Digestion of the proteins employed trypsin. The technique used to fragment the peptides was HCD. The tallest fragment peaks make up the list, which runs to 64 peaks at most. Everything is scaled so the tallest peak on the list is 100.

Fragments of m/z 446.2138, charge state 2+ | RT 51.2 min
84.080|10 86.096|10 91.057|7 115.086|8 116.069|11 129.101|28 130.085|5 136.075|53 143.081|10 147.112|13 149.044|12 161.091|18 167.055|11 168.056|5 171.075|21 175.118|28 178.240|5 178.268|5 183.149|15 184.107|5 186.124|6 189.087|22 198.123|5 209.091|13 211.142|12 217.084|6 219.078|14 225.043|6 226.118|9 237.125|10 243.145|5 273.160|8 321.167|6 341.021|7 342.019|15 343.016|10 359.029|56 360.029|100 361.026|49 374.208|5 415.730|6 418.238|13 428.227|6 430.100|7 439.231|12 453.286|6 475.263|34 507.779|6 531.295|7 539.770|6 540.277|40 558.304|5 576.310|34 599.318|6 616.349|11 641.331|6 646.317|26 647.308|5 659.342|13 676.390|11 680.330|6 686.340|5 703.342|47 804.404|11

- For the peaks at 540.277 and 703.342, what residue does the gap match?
  The peaks are 163.065 apart, matching tyrosine (Y) with residue mass 163.063.

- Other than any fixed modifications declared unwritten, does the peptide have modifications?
  None.

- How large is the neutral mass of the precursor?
  Take the m/z, subtract 1.00728, multiply what remains by 2, and you get 890.413 Da.

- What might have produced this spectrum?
  STYTTYR, probability 0.99

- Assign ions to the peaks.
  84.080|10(none) 86.096|10(none) 91.057|7(none) 115.086|8(none) 116.069|11(none) 129.101|28(none) 130.085|5(none) 136.075|53(immonium Y) 143.081|10(none) 147.112|13(none) 149.044|12(none) 161.091|18(a2) 167.055|11(none) 168.056|5(none) 171.075|21(b2-18) 175.118|28(y1) 178.240|5(none) 178.268|5(none) 183.149|15(none) 184.107|5(none) 186.124|6(none) 189.087|22(b2) 198.123|5(none) 209.091|13(none) 211.142|12(none) 217.084|6(none) 219.078|14(none) 225.043|6(none) 226.118|9(none) 237.125|10(none) 243.145|5(none) 273.160|8(none) 321.167|6(none) 341.021|7(none) 342.019|15(none) 343.016|10(none) 359.029|56(none) 360.029|100(none) 361.026|49(none) 374.208|5(none) 415.730|6(none) 418.238|13(none) 428.227|6(none) 430.100|7(none) 439.231|12(y3) 453.286|6(none) 475.263|34(none) 507.779|6(none) 531.295|7(none) 539.770|6(none) 540.277|40(y4) 558.304|5(none) 576.310|34(none) 599.318|6(none) 616.349|11(none) 641.331|6(none) 646.317|26(none) 647.308|5(none) 659.342|13(none) 676.390|11(none) 680.330|6(none) 686.340|5(none) 703.342|47(y5) 804.404|11(none)